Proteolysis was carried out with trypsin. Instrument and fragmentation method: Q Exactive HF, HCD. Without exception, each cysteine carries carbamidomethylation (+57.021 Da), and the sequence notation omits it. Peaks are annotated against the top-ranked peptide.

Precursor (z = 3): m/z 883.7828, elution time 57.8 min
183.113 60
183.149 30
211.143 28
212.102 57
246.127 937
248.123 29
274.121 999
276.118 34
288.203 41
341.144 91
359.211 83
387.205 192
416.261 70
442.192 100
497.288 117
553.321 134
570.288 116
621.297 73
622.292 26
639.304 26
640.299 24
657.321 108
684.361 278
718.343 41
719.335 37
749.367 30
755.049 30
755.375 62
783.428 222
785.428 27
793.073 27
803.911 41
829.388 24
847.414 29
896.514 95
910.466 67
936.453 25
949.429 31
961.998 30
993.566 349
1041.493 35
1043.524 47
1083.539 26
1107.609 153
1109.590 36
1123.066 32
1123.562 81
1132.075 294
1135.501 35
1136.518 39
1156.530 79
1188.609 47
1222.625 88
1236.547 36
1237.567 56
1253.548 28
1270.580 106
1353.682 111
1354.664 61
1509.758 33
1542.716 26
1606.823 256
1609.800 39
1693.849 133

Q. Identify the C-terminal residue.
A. Arginine (R).

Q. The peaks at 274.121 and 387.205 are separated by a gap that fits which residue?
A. The interval measures 113.084 and matches leucine or isoleucine (L/I), residue mass 113.084.

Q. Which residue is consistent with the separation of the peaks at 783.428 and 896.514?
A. The gap equals 113.086 and corresponds to leucine or isoleucine (L/I), which has a residue mass of 113.084.

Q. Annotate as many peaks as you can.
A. y2 at 288.203 | y3 at 416.261 | y4 at 553.321 | y5 at 684.361 | y6 at 783.428 | y7 at 896.514 | y8 at 993.566 | y8 2+ at 497.288 | y9 at 1107.609 | y10 at 1222.625 | y11 at 1353.682 | y13 at 1509.758 | y13 2+ at 755.375 | y14 at 1606.823 | y14 2+ at 803.911 | y15 at 1693.849 | y17 2+ at 961.998 | y19 2+ at 1083.539 | y20 2+ at 1132.075 | y20 3+ at 755.049 | y21 2+ at 1188.609 | b2 at 274.121 | b3 at 387.205 | b9 at 1043.524 | b14 at 1542.716 | y20-H2O 2+ at 1123.066 | a2 at 246.127 | a3 at 359.211 | internal IP-CO at 183.149 | internal IP at 211.143 | internal PN at 212.102 | internal PNE at 341.144 | internal PNET at 442.192 | internal PNETK at 570.288 | internal PNETKS at 657.321 | y20-H2O 2+ 13C at 1123.562

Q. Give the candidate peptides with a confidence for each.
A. CIIPNETKSPGVMDNPLVMHQLR (99%)